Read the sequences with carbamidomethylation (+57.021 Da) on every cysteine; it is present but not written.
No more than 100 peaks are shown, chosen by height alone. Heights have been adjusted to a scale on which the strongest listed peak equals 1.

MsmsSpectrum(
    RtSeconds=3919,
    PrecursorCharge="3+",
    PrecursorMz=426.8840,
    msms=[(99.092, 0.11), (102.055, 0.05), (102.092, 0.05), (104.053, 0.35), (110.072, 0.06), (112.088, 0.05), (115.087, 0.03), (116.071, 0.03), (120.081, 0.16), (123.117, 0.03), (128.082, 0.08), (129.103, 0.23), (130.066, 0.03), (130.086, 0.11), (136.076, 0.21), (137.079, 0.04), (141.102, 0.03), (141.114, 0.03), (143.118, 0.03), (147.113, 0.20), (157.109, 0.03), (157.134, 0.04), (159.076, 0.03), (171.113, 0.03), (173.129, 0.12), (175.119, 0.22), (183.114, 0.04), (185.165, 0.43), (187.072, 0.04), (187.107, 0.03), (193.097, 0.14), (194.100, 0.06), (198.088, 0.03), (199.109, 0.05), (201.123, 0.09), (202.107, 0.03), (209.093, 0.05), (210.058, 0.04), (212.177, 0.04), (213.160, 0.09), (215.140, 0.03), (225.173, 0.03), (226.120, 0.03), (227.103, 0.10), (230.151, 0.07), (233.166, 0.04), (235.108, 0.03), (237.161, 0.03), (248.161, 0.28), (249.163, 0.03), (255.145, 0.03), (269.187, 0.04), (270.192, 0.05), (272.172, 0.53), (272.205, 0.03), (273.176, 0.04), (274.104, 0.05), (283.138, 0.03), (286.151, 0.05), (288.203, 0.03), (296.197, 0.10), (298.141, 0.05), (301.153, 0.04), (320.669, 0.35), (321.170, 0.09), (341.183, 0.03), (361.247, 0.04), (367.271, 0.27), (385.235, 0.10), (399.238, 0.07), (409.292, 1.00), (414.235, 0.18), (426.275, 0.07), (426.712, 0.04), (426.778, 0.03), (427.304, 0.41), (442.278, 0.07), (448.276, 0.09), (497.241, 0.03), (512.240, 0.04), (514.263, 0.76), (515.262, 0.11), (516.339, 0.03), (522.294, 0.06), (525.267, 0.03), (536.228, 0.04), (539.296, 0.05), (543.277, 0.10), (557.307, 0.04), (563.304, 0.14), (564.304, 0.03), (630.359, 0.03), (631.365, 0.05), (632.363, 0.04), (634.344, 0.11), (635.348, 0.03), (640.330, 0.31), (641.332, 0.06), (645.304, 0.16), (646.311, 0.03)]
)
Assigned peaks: 102.06 [imm E], 104.05 [imm M], 112.09 [imm R-NH3], 116.07 [y2-NH3^2], 129.10 [y1-H2O], 130.09 [y1-NH3], 147.11 [y1], 230.15 [y2-H2O], 248.16 [y2], 249.16 [y2+i], 270.19 [b2], 274.10 [internal ADS], 361.25 [y3], 399.24 [b3], 448.28 [y4], 497.24 [b4-NH3], 514.26 [b4], 515.26 [b4+i], 563.30 [y5], 564.30 [y5+i], 634.34 [y6], 635.35 [y6+i], 645.30 [b5], 646.31 [b5+i]
Shortlist:
1) RLEDMADSITK (99%)
PTMs: none
Theoretical neutral mass: 1277.6286 Da
Precursor mass error: +1.3 ppm
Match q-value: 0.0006
From protein: GOLD domain-containing protein (tmed-10, Q20546)
Protein positions: 138-148
Organism: Caenorhabditis elegans

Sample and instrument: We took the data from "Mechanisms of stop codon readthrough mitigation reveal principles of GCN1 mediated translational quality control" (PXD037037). Species in the dataset: Caenorhabditis elegans and Homo sapiens. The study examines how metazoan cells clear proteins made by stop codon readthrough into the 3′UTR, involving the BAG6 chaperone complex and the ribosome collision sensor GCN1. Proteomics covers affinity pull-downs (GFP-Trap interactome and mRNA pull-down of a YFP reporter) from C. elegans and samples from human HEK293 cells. Proteolysis: trypsin. Spectra from Q Exactive HF, fragmentation method HCD.